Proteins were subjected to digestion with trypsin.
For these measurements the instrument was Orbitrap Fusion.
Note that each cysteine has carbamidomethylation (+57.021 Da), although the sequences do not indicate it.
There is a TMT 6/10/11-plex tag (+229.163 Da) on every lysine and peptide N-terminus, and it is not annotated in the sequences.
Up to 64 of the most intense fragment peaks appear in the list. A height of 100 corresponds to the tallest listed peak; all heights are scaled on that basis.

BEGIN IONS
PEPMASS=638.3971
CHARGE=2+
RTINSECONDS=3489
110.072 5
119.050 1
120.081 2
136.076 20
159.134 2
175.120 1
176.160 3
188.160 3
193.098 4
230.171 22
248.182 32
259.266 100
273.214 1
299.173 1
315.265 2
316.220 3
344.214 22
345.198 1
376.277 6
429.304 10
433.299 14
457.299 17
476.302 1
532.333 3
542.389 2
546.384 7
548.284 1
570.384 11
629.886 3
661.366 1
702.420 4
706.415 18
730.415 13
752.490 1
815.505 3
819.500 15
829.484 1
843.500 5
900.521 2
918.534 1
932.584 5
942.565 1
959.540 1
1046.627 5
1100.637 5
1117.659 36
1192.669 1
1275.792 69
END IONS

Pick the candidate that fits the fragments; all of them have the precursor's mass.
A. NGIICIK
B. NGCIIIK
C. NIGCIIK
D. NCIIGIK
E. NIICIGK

E; NIICIGK. Matched b and y ions stand at 4 for A, 4 for B, 6 for C, 6 for D and 12 for E.

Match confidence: 0.99
Annotated peaks: whole tag (230.171), a1 (316.220), b1 (344.214), y4-NH3^2+ (345.198), y1 (376.277), a2 (429.304), y2 (433.299), b2 (457.299), a3 (542.389), y3 (546.384), b3 (570.384), p-NH3^2+ (629.886), a4 (702.420), y4 (706.415), b4 (730.415), a5 (815.505), y5 (819.500), b5 (843.500), b6 (900.521), y6 (932.584), p (1275.792)